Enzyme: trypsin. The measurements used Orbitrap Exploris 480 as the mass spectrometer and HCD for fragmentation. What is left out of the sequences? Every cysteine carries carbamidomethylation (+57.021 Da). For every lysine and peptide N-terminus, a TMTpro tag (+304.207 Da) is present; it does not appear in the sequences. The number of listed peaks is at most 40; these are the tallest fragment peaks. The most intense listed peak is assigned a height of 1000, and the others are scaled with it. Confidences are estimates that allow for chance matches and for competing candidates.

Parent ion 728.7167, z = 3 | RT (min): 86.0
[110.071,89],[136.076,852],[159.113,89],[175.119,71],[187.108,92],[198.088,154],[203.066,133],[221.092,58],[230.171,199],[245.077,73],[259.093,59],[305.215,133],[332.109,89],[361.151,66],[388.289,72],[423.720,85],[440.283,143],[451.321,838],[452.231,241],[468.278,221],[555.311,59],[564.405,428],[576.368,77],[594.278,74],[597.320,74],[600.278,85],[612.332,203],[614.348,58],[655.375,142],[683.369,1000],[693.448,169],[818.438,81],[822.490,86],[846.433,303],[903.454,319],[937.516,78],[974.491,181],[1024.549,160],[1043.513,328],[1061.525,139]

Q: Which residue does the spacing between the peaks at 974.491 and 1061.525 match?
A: Spacing 87.034 -> serine (S), residue mass 87.032.

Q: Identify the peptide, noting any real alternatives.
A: YSGAYGASVSDEELK, 99%

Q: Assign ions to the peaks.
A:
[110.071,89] ?,[136.076,852] imm Y,[159.113,89] SV-CO internal,[175.119,71] ?,[187.108,92] SV internal,[198.088,154] ?,[203.066,133] SD internal,[221.092,58] YG internal,[230.171,199] ?,[245.077,73] DE internal,[259.093,59] EE internal,[305.215,133] cleaved tag,[332.109,89] SDE internal,[361.151,66] ?,[388.289,72] ?,[423.720,85] ?,[440.283,143] a1,[451.321,838] y1,[452.231,241] ?,[468.278,221] b1,[555.311,59] b2,[564.405,428] y2,[576.368,77] ?,[594.278,74] ?,[597.320,74] y8-NH3²⁺,[600.278,85] ?,[612.332,203] b3,[614.348,58] ?,[655.375,142] a4,[683.369,1000] b4,[693.448,169] y3,[818.438,81] a5,[822.490,86] y4,[846.433,303] b5,[903.454,319] b6,[937.516,78] y5,[974.491,181] b7,[1024.549,160] y6,[1043.513,328] b8-H2O,[1061.525,139] b8

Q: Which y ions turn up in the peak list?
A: y1, y2, y3, y4, y5 and y6.

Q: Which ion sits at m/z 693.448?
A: It is y3 at m/z 693.448: the last 3 residues (ELK), charge 1+.

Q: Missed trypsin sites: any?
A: Missed cleavages: none.

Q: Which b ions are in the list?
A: b1, b2, b3, b4, b5, b6, b7 and b8.